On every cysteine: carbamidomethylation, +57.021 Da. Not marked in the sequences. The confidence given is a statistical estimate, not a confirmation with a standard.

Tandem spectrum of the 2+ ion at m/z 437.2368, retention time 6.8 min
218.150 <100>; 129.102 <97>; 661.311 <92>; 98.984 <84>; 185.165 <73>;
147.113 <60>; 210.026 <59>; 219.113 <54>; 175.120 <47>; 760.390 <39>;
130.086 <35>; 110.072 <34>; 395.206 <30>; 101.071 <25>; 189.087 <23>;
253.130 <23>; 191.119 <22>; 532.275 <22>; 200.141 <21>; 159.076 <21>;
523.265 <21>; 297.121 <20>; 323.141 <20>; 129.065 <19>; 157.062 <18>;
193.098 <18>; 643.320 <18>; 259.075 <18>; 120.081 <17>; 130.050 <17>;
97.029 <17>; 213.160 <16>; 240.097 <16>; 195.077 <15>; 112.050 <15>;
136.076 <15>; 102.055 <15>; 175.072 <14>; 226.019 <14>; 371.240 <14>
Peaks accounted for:
101.071	immonium Q
102.055	immonium E
129.102	y1-H2O+
130.086	y1-NH3+
147.113	y1+
185.165	a2+
200.141	y2-H2O+
213.160	b2+
218.150	y2+
532.275	y5+
661.311	y6+
760.390	y7+
Sequence: IVEQGEAK
Assignment confidence: high
Alternative assignments: n/a
Mods: none
Precursor error: -1.5 ppm
Share of listed intensity explained: 46%

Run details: Digest: trypsin. Setup: Orbitrap Exploris 240, HCD.